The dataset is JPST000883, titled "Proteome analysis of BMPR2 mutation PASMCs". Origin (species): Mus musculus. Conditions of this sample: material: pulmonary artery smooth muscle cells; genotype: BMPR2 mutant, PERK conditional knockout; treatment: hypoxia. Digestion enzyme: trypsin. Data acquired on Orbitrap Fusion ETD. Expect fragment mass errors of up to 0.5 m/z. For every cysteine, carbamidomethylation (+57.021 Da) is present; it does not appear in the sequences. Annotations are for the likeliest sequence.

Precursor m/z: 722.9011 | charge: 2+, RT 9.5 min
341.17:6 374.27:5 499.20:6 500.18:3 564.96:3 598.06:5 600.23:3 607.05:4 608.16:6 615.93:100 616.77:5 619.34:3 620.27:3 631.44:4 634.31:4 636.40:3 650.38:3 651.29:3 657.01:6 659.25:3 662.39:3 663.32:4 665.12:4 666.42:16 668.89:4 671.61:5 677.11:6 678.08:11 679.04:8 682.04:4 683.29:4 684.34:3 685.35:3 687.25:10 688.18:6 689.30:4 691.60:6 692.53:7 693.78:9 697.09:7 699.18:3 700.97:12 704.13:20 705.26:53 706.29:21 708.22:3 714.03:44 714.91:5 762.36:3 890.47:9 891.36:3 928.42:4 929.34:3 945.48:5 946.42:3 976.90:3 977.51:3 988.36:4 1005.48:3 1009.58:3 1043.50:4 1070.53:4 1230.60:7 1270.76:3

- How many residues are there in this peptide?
  A total of 12 residues.

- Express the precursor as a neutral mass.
  1443.788 Da, from (m/z − 1.00728) × 2.

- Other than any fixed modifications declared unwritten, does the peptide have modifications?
  No, there is none to report.

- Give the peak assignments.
  y10^2 (615.93); y5 (634.31); b6-17 or y11^2 (666.42); b6 (683.29); prec-18^2 (714.03); y6 (762.36); y7 (890.47); y7 M+1 (891.36); y8 (1005.48); b9 (1043.50); y10 (1230.60); b11 (1270.76)

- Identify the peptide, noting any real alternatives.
  1. ITPQDKQTMVKR (prob. 99%)

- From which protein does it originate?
  Sorting nexin-9 (Snx9, Q91VH2), residues 529 to 540.

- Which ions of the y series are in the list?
  y5, y6, y7, y8 and y10.

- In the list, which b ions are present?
  b6, b9 and b11.

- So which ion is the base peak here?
  For m/z 615.93, the assignment is y10^2: the last 10 residues (PQDKQTMVKR), charge 2+.